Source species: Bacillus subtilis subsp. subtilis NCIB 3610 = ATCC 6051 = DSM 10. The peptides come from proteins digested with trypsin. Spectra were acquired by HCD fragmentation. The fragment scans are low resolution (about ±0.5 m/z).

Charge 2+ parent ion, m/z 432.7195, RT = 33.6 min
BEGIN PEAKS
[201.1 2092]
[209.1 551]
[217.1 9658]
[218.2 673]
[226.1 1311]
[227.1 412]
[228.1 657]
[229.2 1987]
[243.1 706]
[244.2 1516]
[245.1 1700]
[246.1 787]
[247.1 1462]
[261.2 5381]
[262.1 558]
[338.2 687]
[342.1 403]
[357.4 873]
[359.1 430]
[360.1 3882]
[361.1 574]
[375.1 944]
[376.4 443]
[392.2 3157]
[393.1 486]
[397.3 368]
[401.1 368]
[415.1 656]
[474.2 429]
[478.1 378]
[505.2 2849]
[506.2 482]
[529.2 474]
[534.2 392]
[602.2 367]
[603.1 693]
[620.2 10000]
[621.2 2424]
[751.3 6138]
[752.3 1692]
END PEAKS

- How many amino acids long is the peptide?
  Number of residues: 7.

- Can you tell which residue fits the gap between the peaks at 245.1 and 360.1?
  Peak-to-peak difference 115.0; matches aspartate (D), residue mass 115.0.

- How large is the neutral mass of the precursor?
  Applying (m/z − 1.00728) × 2 yields 863.424 Da.

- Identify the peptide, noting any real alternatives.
  LMDLMNK (99%)

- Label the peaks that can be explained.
  a2 = 217.1 | y2-H2O = 243.1 | b2 = 245.1 | y2 = 261.2 | b3-H2O = 342.1 | b3 = 360.1 | b3 13C = 361.1 | y3-NH3 = 375.1 | y3 = 392.2 | y3 13C = 393.1 | y4 = 505.2 | y4 13C = 506.2 | y5 = 620.2 | y5 13C = 621.2 | y6 = 751.3 | y6 13C = 752.3